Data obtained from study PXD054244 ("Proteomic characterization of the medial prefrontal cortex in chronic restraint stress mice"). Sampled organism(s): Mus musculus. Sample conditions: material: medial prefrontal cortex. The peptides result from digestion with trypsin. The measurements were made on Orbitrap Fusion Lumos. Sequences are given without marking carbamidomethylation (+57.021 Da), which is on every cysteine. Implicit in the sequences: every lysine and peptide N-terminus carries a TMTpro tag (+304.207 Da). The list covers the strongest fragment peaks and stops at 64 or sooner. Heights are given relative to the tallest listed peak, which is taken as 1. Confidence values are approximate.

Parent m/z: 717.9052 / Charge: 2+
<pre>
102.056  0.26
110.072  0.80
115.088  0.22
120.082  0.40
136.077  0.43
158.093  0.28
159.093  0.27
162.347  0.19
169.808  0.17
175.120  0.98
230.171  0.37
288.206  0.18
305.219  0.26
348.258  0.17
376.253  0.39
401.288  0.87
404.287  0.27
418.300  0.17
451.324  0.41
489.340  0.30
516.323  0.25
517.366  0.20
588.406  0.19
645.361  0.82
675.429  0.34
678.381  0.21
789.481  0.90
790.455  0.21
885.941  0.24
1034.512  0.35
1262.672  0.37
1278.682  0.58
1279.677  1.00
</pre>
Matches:
#1 ALWDEDLLR: 0.99
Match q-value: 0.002; Organism: Mus musculus; Precursor neutral mass: 1433.796 Da; Residues whose order the peaks leave open: none
Explained peaks:
Imm-E	102.056
y1-NH3	158.093
Imm-W	159.093
y1	175.120
y2	288.206
cleaved tag	305.219
a1	348.258
b1	376.253
y3	401.288
b2	489.340
y4	516.323
y5	645.361
b3	675.429
b4	790.455
b6	1034.512